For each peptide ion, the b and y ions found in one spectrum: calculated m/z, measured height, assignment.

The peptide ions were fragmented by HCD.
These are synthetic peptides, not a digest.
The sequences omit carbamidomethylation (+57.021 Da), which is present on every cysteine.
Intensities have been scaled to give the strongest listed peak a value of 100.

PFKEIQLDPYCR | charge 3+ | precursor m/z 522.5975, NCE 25
```text
Mz 175.119 Int 1 y1
Mz 245.128 Int 3 b2
Mz 298.136 Int 35 y4++
Mz 335.150 Int 2 y2
Mz 355.650 Int 7 y5++
Mz 372.208 Int 9 b6++
Mz 373.223 Int 5 b3
Mz 428.750 Int 10 b7++
Mz 486.263 Int 62 b8++
Mz 498.213 Int 7 y3
Mz 502.266 Int 3 b4
Mz 595.266 Int 100 y4
Mz 615.350 Int 4 b5
Mz 661.332 Int 9 y10++
Mz 710.293 Int 23 y5
Mz 734.866 Int 16 y11++
Mz 743.409 Int 7 b6
Mz 823.377 Int 18 y6
Mz 856.493 Int 3 b7
Mz 951.435 Int 2 y7
Mz 971.520 Int 9 b8
```

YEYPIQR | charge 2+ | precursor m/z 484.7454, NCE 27
```text
Mz 175.119 Int 4 y1
Mz 257.161 Int 15 y4++
Mz 293.113 Int 83 b2
Mz 303.178 Int 3 y2
Mz 338.692 Int 25 y5++
Mz 416.262 Int 6 y3
Mz 456.177 Int 4 b3
Mz 513.314 Int 100 y4
Mz 676.378 Int 95 y5
Mz 805.420 Int 17 y6
```

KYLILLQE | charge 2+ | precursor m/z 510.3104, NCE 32
```text
Mz 148.060 Int 41 y1
Mz 276.119 Int 28 y2
Mz 292.166 Int 5 b2
Mz 389.203 Int 7 y3
Mz 405.250 Int 23 b3
Mz 502.287 Int 3 y4
Mz 518.334 Int 57 b4
Mz 631.418 Int 100 b5
Mz 744.502 Int 38 b6
Mz 872.560 Int 6 b7
```

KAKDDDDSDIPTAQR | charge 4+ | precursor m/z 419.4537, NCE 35
```text
Mz 175.119 Int 34 y1
Mz 200.139 Int 6 b2
Mz 279.648 Int 1 b5++
Mz 286.661 Int 59 y5++
Mz 303.178 Int 14 y2
Mz 328.234 Int 4 b3
Mz 337.161 Int 4 b6++
Mz 374.215 Int 56 y3
Mz 394.675 Int 16 b7++
Mz 438.191 Int 8 b8++
Mz 443.261 Int 3 b4
Mz 475.262 Int 100 y4
Mz 495.704 Int 53 b9++
Mz 552.246 Int 1 b10++
Mz 558.288 Int 7 b5
Mz 572.315 Int 81 y5
Mz 673.315 Int 11 b6
Mz 788.342 Int 9 b7
Mz 875.374 Int 6 b8
Mz 990.401 Int 33 b9
Mz 1103.485 Int 1 b10
```